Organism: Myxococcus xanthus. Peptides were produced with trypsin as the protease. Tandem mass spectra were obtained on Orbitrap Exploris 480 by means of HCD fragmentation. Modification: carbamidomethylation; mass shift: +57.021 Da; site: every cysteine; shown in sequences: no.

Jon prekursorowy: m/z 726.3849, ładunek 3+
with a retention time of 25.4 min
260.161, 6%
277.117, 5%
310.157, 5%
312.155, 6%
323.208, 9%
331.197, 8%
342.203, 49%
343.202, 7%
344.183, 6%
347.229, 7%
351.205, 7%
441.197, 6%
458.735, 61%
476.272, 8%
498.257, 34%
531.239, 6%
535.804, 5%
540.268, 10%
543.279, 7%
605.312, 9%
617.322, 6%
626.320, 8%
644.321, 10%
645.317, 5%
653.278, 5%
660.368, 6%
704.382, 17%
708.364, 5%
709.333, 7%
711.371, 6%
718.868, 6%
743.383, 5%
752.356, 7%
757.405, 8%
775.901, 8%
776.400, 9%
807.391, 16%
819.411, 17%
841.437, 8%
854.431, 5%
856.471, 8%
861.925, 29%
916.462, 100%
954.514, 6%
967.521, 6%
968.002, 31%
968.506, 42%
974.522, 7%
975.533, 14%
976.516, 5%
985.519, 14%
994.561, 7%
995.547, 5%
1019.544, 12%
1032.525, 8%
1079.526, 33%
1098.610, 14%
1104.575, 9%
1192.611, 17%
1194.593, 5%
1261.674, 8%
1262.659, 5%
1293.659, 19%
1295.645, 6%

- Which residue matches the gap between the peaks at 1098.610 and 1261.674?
  The residue mass of tyrosine (Y) is 163.063, which matches the gap of 163.064.

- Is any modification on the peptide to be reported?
  No.

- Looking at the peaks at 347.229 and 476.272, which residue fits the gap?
  With a residue mass of 129.043, glutamate (E) matches the gap of 129.043.

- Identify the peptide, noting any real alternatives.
  LEVLGDEKTLYPDVEETVK (good)

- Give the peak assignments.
  347.229 is y3, 476.272 is y4, 605.312 is y5, 704.382 is y6, 819.411 is y7, 916.462 is y8, 458.735 is y8 2+, 1079.526 is y9, 540.268 is y9 2+, 1192.611 is y10, 1293.659 is y11, 775.901 is y13 2+, 861.925 is y15 2+, 968.002 is y17 2+, 1032.525 is y18 2+, 342.203 is b3, 985.519 is b9, 1098.610 is b10, 1261.674 is b11, 344.183 is y6-NH3 2+, 312.155 is internal PDV, 441.197 is internal PDVE, 776.400 is y13 2+ isotope, 968.506 is y17 2+ isotope

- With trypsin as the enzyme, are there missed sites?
  The count is 1, after K8.

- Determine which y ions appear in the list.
  y3, y4, y5, y6, y7, y8, y9, y10, y11, y13, y15, y17 and y18.